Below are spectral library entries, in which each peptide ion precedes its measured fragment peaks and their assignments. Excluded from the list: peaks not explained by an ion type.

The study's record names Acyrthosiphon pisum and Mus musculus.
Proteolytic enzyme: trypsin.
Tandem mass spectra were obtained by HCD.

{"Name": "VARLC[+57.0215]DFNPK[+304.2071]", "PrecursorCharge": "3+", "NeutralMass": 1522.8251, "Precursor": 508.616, "peaks": [[120.0808,688,"imm(F)"],[143.1179,48,"a2"],[171.1128,35,"b2"],[274.6901,387,"y2++"],[276.0649,40,"C[+57.0215]D internal"],[305.2145,294,"intact tag"],[310.1871,46,"b3-NH3"],[327.2140,87,"b3"],[358.1814,60,"b6++"],[451.3201,543,"y1"],[545.2501,46,"RLC[+57.0215]D internal"],[548.3727,845,"y2"],[572.3340,44,"a5"],[600.3289,65,"b5"],[715.3553,1000,"b6"],[834.4287,56,"a7"],[862.4238,172,"b7"],[948.4716,79,"a8"],[976.4669,171,"b8"]]}
Assignment confidence: 0.99